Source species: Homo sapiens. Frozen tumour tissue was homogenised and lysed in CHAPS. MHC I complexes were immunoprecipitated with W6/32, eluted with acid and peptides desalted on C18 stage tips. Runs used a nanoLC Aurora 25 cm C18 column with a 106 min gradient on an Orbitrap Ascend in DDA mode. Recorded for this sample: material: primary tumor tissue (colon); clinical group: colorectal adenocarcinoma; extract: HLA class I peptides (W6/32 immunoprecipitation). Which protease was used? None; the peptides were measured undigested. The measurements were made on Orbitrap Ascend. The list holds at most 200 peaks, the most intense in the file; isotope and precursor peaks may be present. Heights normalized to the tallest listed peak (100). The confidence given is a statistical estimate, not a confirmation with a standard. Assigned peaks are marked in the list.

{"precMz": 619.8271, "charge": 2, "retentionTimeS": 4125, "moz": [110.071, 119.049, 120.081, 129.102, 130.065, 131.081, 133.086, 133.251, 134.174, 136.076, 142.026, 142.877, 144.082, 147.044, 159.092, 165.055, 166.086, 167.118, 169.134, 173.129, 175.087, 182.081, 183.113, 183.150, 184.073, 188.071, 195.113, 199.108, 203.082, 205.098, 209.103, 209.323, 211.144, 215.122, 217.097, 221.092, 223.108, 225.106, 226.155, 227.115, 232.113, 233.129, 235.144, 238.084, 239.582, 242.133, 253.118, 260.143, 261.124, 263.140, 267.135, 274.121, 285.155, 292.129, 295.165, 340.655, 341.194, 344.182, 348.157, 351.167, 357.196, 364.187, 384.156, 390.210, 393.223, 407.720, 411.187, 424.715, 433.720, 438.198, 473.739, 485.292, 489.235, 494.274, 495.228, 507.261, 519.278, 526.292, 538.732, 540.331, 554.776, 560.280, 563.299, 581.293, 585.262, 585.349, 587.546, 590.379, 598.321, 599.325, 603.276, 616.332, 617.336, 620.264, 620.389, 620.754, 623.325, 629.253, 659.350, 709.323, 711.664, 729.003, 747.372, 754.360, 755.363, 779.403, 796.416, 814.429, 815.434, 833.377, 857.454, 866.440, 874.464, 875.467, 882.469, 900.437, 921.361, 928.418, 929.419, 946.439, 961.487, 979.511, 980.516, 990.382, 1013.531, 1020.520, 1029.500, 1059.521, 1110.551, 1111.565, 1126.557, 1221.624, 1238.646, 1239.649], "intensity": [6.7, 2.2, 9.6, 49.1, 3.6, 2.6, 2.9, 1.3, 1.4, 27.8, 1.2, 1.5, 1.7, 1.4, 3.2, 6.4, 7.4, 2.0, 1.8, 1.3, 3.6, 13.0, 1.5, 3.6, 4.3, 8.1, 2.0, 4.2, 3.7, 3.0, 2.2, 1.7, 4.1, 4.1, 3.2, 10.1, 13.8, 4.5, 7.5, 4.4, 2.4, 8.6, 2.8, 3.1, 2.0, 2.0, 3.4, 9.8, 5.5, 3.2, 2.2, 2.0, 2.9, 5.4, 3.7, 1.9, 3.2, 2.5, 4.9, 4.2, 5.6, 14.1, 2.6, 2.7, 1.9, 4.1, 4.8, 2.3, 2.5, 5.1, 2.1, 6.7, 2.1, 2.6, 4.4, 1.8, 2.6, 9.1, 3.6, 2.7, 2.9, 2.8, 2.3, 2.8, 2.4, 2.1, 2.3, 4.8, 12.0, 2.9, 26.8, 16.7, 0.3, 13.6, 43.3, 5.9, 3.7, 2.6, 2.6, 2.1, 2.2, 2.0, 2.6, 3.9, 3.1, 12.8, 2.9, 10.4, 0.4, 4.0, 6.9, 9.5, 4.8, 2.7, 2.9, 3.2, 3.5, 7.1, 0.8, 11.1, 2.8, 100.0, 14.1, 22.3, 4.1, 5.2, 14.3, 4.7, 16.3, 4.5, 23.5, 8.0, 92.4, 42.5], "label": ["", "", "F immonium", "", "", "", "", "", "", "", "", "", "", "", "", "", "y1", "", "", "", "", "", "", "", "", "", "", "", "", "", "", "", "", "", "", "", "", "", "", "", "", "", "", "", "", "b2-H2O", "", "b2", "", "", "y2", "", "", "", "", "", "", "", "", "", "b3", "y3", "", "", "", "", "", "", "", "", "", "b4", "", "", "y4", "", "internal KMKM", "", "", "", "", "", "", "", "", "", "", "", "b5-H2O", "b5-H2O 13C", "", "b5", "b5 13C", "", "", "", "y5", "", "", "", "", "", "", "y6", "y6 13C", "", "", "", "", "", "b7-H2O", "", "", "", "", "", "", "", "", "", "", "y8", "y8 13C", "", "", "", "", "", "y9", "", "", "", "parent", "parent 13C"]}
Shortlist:
- KMPKMKMPTF (confident, 99%)
PTMs: none
Intensity explained: 38%
Protein match: Neuroblast differentiation-associated protein AHNAK (AHNAK, Q09666)
Location: 627-636
Taxon: Homo sapiens
Observed mass: 1237.640 Da
Order not shown by the fragments: none